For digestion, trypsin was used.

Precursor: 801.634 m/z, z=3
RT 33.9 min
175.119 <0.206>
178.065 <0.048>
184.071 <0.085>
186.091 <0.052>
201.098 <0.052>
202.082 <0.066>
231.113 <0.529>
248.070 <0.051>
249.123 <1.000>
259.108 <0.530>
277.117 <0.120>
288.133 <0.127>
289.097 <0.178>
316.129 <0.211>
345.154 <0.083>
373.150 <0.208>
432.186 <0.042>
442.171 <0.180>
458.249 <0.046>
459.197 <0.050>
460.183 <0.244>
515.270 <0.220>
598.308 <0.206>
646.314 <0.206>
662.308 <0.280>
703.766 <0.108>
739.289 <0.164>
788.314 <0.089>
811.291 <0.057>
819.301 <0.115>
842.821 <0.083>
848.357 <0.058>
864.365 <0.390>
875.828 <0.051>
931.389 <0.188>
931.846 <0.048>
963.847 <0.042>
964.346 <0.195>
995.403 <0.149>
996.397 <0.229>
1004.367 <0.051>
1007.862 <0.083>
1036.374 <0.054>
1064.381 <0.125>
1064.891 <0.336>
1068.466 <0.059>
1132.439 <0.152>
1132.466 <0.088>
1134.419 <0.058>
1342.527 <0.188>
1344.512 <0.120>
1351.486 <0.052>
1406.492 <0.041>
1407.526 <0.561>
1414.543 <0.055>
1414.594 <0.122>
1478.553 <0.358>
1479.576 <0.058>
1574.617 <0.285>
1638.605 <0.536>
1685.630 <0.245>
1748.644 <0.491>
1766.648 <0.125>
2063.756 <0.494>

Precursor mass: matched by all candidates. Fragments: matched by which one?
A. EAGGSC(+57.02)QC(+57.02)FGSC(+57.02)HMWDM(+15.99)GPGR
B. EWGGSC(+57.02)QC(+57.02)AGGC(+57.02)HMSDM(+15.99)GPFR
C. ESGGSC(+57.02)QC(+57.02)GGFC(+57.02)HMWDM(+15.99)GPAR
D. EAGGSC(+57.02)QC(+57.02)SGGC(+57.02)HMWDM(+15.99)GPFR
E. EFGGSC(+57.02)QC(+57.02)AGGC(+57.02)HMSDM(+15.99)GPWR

Choice E (EFGGSC(+57.02)QC(+57.02)AGGC(+57.02)HMSDM(+15.99)GPWR). The matched b and y ions number 2 for A, 4 for B, 2 for C, 1 for D and 11 for E.

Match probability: 95%
Marked peaks: 175.119 y(1), 184.071 int(GGS-H2O), 202.082 int(GGS), 249.123 a(2), 259.108 b(2)-H2O, 277.117 b(2), 289.097 int(C(+57.02)AG), 316.129 b(3)-H2O, 373.150 b(4)-H2O, 458.249 y(3), 460.183 b(5)-H2O, 515.270 y(4), 598.308 y(5)-CH4SO, 662.308 y(5), 703.766 y(12)^2, 739.289 y(13)^2, 819.301 y(14)^2, 864.365 y(7), 995.403 y(8), 1068.466 y(9)-CH4SO, 1132.466 y(9), 1342.527 y(12)-CH4SO, 1748.644 y(15)-NH3